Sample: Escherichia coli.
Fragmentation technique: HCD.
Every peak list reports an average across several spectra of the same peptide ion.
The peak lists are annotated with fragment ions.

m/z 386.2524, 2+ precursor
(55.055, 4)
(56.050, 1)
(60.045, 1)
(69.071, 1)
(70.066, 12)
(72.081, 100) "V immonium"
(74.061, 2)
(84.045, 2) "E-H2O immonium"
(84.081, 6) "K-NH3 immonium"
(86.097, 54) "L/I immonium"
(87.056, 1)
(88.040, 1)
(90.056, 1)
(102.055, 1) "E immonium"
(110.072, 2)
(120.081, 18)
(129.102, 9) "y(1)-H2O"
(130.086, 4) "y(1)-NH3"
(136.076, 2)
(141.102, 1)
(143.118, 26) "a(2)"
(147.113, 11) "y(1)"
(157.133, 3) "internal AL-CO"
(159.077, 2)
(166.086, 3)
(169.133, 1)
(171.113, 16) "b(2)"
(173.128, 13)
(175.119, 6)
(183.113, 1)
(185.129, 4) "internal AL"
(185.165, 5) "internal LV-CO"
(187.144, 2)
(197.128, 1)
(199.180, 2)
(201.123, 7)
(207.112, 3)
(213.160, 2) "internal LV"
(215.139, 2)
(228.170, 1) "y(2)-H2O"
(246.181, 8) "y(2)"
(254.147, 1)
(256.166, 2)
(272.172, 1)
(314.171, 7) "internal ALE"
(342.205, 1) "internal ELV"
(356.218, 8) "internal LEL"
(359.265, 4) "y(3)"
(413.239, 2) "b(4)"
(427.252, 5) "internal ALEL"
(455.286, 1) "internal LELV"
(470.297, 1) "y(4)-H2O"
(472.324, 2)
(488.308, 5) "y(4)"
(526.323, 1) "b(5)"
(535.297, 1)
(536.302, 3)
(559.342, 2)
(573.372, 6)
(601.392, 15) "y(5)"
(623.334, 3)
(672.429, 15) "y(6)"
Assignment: VALELVK (99%)
Matched intensity: 74%
Backbone bonds with an ion: 6 of 6
Protein's organism: Escherichia coli